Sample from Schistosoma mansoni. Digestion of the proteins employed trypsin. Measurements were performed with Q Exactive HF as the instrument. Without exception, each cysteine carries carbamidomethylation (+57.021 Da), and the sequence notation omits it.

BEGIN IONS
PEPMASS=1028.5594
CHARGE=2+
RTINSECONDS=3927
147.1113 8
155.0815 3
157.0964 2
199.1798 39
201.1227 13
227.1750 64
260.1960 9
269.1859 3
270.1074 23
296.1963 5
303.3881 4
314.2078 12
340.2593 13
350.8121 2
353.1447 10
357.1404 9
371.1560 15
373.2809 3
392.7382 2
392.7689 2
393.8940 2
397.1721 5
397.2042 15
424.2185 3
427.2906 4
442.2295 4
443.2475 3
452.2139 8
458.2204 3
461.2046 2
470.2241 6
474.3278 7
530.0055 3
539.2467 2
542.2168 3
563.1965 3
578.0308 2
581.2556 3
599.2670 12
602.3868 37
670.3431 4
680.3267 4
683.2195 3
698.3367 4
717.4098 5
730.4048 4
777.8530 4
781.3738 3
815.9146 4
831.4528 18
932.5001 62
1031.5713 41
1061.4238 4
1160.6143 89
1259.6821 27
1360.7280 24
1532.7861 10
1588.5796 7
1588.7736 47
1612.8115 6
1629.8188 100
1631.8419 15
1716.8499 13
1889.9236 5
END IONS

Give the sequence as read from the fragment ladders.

Precursor m/z = 1028.5594, charge = 2+, neutral mass = 2055.104 Da.

For the y series, read from the C-terminus and start from water plus a proton (19.018):
y1 147.1113: +128.0935 = K
y2 260.1960: +113.0847 = L/I
y3 373.2809: +113.0849 = L/I
y4 474.3278: +101.0469 = T
y ion 602.3868: +128.0590 = a gap (could be Q, or A + G, in either order)
y ion 717.4098: +115.0230 = D
y ion 831.4528: +114.0430 = N
y ion 932.5001: +101.0473 = T
y ion 1031.5713: +99.0712 = V
y ion 1160.6143: +129.0430 = E
y ion 1259.6821: +99.0678 = V
y ion 1360.7280: +101.0459 = T
y ion 1532.7861: +172.0581 = a gap (could be D + G, in either order)
Step from the last y ion to MH+: 523.33 = an unassigned stretch

Reading the b ions from the N-terminus, with a proton (1.007) as the start:
b2 227.1750: +226.1677 = a mass that would fit L/I + L/I
b3 340.2593: +113.0843 = L/I
b4 427.2906: +87.0313 = S

Given the precursor mass, the b ion at 427.2906 and the y ion at 1532.7861 break bonds that are 97.04 apart: P

Putting the steps together: <226.1677>LSP<172.0581>TVEVTND<128.0590>TLLK. This is not a full sequence. Any L could be I.

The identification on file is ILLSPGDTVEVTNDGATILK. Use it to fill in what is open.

The gap of 226.1677 is IL, calculated 226.168.
The gap of 172.0581 is GD, calculated 172.048.
The gap of 128.0590 is GA, calculated 128.059.
Its calculated mass is 2055.110 Da, and the precursor gives 2055.104.

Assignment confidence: 99%
Peak labels:
y(16)+: 1629.82
y(11)+: 1160.61
b(2)+: 227.18
y(9)+: 932.50
y(10)+: 1031.57
a(2)+: 199.18
y(6)+: 602.39
y(12)+: 1259.68
y(13)+: 1360.73
PGD internal: 270.11
y(8)+: 831.45
PGDT internal: 371.16
LS internal: 201.12
b(3)+: 340.26
y(17)+: 1716.85
LLS internal: 314.21
PGDTVE internal: 599.27
y(15)+: 1532.79
SPGD internal: 357.14
y(2)+: 260.20
y(1)+: 147.11
y(4)+: 474.33
y(16)-NH3+: 1612.81
PGDTV internal: 470.22
y(7)+: 717.41
LLS-H2O internal: 296.20
b(4)+: 427.29
y(3)+: 373.28
PG internal: 155.08